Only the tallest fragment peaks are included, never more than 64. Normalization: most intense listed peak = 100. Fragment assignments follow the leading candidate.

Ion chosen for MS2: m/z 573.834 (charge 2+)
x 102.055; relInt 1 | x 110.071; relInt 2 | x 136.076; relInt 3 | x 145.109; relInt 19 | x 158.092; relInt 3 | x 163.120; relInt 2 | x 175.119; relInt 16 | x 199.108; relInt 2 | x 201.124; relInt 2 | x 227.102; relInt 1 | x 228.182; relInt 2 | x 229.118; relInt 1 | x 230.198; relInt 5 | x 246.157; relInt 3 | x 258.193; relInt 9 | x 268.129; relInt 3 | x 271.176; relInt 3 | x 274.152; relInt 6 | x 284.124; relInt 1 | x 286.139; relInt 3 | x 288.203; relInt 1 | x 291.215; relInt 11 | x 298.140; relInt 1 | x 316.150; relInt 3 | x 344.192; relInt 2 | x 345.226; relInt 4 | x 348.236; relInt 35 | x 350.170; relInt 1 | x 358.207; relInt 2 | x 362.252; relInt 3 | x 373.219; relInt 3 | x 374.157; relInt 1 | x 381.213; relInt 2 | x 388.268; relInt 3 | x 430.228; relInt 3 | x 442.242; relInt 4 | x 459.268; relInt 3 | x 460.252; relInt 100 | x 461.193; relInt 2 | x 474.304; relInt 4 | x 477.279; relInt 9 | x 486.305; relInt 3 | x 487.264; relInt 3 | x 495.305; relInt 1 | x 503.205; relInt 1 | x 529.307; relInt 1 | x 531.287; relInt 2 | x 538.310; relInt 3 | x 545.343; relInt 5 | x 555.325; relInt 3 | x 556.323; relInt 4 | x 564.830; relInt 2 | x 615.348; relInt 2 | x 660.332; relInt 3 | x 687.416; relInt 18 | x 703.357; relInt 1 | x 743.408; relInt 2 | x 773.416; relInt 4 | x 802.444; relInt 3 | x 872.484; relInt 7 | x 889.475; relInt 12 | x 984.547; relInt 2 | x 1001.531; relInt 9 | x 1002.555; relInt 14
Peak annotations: [(102.055, "Imm-E"), (145.109, "whole tag"), (199.108, "int PE-28"), (201.124, "int DI-28"), (227.102, "int PE"), (229.118, "int DI"), (230.198, "a1"), (258.193, "b1"), (284.124, "int PEG"), (291.215, "y1"), (298.140, "int SDI-18"), (316.150, "int SDI"), (345.226, "b2"), (348.236, "y2"), (442.242, "b3-18"), (459.268, "y3-18"), (460.252, "b3"), (477.279, "y3"), (555.325, "b4-18"), (556.323, "y4-18"), (564.830, "parent-18^2+"), (687.416, "y5"), (802.444, "y6"), (889.475, "y7")]
Hits: {"[iTRAQ4plex]-LSDIPEGK[iTRAQ4plex]": "99%"}
Mods: an iTRAQ 4-plex tag on the N-terminus and an iTRAQ 4-plex tag on K8
Bonds covered: 6 of 7
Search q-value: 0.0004
Protein: Cytochrome b-c1 complex subunit Rieske, mitochondrial (Uqcrfs1, Q9CR68)
Protein's organism: Mus musculus
Order not fixed by the main ion series: I4-P5

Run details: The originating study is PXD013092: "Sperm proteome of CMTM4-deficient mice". Material from Mus musculus was analysed. Sample conditions: material: sperm; itraq mix: Cmtm4 knockout and wild type. The proteins were cleaved with trypsin. Instrument: Q Exactive.